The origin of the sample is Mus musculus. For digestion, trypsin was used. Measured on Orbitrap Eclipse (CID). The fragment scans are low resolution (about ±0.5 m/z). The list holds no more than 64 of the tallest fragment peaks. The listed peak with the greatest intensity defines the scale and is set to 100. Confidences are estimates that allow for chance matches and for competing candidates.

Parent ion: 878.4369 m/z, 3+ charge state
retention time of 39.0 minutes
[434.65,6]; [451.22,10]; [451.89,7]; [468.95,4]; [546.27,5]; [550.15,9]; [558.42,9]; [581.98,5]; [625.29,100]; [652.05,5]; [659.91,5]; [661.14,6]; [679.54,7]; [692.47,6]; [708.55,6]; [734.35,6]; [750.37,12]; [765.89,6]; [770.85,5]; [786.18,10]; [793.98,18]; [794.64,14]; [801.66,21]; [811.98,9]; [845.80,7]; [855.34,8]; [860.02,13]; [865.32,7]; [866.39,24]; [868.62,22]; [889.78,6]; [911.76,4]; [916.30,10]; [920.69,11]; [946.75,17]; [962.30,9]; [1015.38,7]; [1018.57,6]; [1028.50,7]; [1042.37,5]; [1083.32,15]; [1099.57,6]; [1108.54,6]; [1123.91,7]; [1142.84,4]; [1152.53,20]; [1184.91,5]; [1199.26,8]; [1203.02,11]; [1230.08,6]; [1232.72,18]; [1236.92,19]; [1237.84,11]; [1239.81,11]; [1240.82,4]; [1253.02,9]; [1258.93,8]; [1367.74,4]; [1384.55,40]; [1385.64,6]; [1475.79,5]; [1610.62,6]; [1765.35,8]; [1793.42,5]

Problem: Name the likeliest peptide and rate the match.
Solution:
- (tmtpro)-YREDHEDPSTAYADEVK(tmtpro), 0.99

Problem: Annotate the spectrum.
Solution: {"b4²⁺": 434.65, "y1": 451.22, "y2 or y7²⁺": 550.15, "b7²⁺": 625.29, "y11²⁺": 750.37, "y5": 865.32, "b13²⁺": 920.69, "y6": 1028.50, "b15²⁺": 1042.37, "y7": 1099.57, "y10": 1384.55, "y10+i": 1385.64, "y12-H2O": 1610.62}